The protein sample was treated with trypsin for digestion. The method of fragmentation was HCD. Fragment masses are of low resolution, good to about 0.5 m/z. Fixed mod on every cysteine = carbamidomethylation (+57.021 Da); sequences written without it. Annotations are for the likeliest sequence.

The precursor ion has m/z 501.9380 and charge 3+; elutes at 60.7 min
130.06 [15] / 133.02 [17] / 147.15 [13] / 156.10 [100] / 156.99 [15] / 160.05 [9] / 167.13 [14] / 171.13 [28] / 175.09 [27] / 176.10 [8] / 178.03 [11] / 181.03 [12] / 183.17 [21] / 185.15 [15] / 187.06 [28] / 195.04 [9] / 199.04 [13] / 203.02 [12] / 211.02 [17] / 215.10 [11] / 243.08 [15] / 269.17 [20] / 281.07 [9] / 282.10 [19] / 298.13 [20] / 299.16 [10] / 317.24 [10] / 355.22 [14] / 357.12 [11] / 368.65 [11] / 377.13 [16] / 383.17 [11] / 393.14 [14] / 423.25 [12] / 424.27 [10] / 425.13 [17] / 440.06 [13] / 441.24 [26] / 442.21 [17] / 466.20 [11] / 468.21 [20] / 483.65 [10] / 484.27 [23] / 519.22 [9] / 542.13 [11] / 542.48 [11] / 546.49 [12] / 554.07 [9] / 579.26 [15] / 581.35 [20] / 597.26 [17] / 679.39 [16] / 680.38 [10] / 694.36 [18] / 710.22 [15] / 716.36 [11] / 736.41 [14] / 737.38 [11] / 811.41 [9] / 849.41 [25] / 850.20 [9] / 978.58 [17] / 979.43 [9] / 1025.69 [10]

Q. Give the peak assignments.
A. y1 at 156.10 | y2 at 269.17 | y5 at 679.39 | y6 at 736.41 | y6²⁺ at 368.65 | y7 at 849.41 | y8 at 978.58 | y9²⁺ at 546.49 | a2 at 183.17 | y8 iso1 at 979.43

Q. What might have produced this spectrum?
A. LPTTLELGHCIIH
Confidence: 99%
Next best: none in contention

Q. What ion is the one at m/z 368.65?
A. m/z 368.65 is due to y6²⁺, that is, the last 6 residues (GHCIIH), charge 2+.

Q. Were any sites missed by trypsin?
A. None.

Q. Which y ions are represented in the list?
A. y1, y2, y5, y6, y7, y8 and y9.

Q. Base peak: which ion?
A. The ion y1 gives the peak at m/z 156.10; it corresponds to the last residue (H), charge 1+.